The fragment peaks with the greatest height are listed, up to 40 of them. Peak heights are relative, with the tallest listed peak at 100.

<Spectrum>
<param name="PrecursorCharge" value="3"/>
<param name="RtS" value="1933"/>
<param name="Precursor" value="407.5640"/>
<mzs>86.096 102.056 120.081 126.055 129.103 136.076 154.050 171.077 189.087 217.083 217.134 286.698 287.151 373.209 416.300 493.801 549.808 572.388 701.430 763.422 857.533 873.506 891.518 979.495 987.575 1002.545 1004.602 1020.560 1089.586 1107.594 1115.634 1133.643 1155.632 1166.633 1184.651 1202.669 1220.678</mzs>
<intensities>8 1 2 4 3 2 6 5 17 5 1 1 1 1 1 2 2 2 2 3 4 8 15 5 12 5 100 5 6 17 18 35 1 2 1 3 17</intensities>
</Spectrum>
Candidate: SEFREGVRKI
Confidence: confident, 99%
Mods: none | Formula: C53H89N17O16 | Theoretical neutral mass: 1219.6673 Da | Matched intensity: 72% | Backbone bonds with an ion: 7 of 9 | Organism: Homo sapiens | Neutral mass: 1219.670 Da
Annotated peaks: Imm-L/I (86.096), Imm-E (102.056), Imm-F (120.081), a2 (189.087), b2 (217.083), y5^2 (286.698), y3 (416.300), y8-H2O^2 (493.801), y5 (572.388), y6 (701.430), y7 (857.533), y8-NH3 (987.575), y8 (1004.602), b9 (1089.586), y9-H2O (1115.634), y9 (1133.643), precursor (1220.678)

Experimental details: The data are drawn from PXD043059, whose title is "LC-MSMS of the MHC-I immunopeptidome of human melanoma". The sample under study is from Homo sapiens. Take into account that no protease digestion was applied to these peptides. Instrument used: orbitrap.